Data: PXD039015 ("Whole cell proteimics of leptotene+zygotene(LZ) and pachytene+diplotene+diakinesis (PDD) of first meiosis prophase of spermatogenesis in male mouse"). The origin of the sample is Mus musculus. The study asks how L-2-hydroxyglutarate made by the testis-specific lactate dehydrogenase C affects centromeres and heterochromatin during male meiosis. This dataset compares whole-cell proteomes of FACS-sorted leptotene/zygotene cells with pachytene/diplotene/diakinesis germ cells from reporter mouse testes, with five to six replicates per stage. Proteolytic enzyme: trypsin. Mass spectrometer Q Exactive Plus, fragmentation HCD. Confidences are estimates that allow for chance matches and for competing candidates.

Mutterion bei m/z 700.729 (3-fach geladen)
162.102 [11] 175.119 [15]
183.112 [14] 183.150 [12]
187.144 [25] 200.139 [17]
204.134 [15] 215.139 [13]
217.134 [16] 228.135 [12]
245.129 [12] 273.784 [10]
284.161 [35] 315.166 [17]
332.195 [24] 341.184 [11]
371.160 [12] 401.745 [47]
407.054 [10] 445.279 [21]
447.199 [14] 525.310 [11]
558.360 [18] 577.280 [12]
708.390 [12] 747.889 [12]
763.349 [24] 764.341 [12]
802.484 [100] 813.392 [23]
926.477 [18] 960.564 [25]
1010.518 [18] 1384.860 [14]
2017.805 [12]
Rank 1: SGPESLELLTLSAPFLIQGK
Probability: 90%
Modified residues: none
Molecular formula: C96H158N22O30
Monoisotopic mass: 2099.1514 Da
Matched intensity: 57%
Fragment annotation: 187.14 int LT-CO | 204.13 y2 | 215.14 int LT | 217.13 int PF-CO | 245.13 int PF | 315.17 y3-NH3 | 332.20 y3 | 371.16 b4 | 401.75 y7^2 | 445.28 y4 | 558.36 y5 | 802.48 y7 | 813.39 b8 | 926.48 b9 | 960.56 y9